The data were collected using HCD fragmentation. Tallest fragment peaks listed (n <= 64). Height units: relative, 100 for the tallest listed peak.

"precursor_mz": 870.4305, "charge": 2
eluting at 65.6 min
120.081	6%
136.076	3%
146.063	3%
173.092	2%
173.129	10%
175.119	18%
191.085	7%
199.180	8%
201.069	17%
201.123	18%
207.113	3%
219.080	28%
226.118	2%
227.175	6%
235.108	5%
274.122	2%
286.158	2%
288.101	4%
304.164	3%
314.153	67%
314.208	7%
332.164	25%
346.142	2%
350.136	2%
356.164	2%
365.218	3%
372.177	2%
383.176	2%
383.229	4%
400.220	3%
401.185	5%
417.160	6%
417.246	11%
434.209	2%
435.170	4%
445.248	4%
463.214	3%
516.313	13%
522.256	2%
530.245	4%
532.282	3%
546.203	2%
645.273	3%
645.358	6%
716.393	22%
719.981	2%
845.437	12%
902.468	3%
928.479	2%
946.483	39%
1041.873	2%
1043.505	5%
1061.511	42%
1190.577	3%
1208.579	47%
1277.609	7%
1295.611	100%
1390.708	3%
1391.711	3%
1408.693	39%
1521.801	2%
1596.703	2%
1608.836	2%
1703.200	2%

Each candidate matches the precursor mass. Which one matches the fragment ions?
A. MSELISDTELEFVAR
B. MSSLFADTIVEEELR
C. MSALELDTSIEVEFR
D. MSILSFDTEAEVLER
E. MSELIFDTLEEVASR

Option: D; peptide: MSILSFDTEAEVLER. The matched b and y ions number 4 for A, 5 for B, 6 for C, 16 for D and 4 for E.

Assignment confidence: near certain
Annotation: 1295.611 = y11+, 314.153 = b3-H2O+, 1208.579 = y10+, 1061.511 = y9+, 1408.693 = y12+, 946.483 = y8+, 219.080 = b2+, 332.164 = b3+, 716.393 = y6+, 175.119 = y1+, 201.123 = SI internal, 201.069 = b2-H2O+, 516.313 = y4+, 845.437 = y7+, 417.246 = y3+, 173.129 = SI-CO internal, 199.180 = IL-CO internal, 191.085 = a2+, 314.208 = SIL internal, 1277.609 = y11-H2O+, 227.175 = IL internal, 645.358 = y5+, 120.081 = F immonium, 417.160 = DTEA internal, 1043.505 = y9-H2O+, 235.108 = SF internal, 445.248 = b4+, 1190.577 = y10-H2O+, 207.113 = SF-CO internal, 304.164 = y2+, 532.282 = b5+, 400.220 = y3-NH3+, 928.479 = y8-H2O+, 350.136 = SFD internal, 522.256 = y9-H2O++